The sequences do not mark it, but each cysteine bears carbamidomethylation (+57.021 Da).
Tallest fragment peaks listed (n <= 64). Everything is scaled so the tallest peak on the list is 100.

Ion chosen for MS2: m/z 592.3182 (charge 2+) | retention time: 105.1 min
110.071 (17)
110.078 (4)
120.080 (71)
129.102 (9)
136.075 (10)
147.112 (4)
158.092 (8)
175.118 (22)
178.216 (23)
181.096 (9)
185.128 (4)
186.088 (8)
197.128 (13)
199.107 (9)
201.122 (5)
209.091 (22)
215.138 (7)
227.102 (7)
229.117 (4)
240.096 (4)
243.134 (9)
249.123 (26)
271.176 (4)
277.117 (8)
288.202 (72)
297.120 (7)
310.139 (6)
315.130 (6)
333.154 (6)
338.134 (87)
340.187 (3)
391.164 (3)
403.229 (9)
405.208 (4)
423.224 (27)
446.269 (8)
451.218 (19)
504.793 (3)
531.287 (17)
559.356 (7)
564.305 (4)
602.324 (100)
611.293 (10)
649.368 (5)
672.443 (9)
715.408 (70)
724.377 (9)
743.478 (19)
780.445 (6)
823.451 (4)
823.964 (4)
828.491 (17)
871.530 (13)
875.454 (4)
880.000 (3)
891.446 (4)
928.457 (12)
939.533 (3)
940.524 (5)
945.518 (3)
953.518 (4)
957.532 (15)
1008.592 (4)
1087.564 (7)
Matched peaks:
175.118 y1
288.202 y2
403.229 y3
531.287 y4
602.324 y5
715.408 y6
828.491 y7
957.532 y8
227.102 b2
158.092 y1-NH3
271.176 y2-NH3
209.091 b2-H2O
338.134 b3-H2O
451.218 b4-H2O
564.305 b5-H2O
199.107 a2
185.128 internal LA
201.122 internal DI-CO
215.138 internal EL-CO
229.117 internal DI
243.134 internal EL
315.130 internal AQD
340.187 internal PEL
Likeliest peptide: EPELLAQDIR - 0.99
Modifications: none; Elemental formula: C51H86N14O18; Calculated monoisotopic mass: 1182.6245 Da; Backbone bonds with an ion: 8 of 9; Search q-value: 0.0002; Protein match: Epoxide hydrolase 1 (EPHX1, P07099); Position in protein: 437-446; Cleavage: one end was not made by the enzyme

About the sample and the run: Organism of origin: Homo sapiens. Sample details: material: retinal pigment epithelium, organelle-enriched fraction; clinical group: early AMD (Minnesota Grading System stage 2). The proteins were cleaved with trypsin. Tandem mass spectra were obtained on Orbitrap Fusion Lumos.